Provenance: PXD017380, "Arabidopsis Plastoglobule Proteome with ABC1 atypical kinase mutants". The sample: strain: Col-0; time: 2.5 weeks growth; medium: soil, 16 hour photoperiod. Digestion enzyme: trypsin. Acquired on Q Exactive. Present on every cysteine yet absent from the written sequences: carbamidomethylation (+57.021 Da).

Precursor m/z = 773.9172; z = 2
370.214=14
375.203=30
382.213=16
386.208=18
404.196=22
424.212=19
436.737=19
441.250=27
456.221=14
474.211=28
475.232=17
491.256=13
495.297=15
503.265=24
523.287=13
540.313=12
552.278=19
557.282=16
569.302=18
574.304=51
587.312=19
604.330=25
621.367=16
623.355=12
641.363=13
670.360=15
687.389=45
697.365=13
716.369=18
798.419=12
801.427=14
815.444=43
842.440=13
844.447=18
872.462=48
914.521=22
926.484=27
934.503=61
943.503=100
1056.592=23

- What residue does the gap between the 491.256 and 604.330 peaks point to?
  Subtraction gives 113.074, which matches the residue mass of leucine or isoleucine (L/I) (113.084).

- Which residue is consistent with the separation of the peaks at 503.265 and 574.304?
  Peak-to-peak difference 71.039; matches alanine (A), residue mass 71.037.

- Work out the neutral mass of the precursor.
  Take the m/z, subtract 1.00728, multiply what remains by 2, and you get 1545.820 Da.

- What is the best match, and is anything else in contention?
  #1 VFQQALQGAIGTLNS	0.95
#2 VFQQALQGALGTLNS	0.05
These differ only by I and L, which have the same mass.

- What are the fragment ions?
  - 375.203: b3
- 386.208: internal GTLN
- 404.196: internal FQQ
- 441.250: internal QQAL
- 474.211: y5-NH3
- 475.232: internal FQQA
- 491.256: y5
- 503.265: b4
- 557.282: b5-NH3
- 574.304: b5
- 587.312: y6-NH3
- 604.330: y6
- 670.360: b6-NH3
- 687.389: b6
- 798.419: b7-NH3
- 815.444: b7
- 842.440: y9-H2O
- 872.462: b8
- 926.484: b9-NH3
- 943.503: b9
- 1056.592: b10

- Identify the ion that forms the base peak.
  m/z 943.503 is identified as b9, representing the first 9 residues (VFQQALQGA), charge 1+.

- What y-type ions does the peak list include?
  y5 and y6.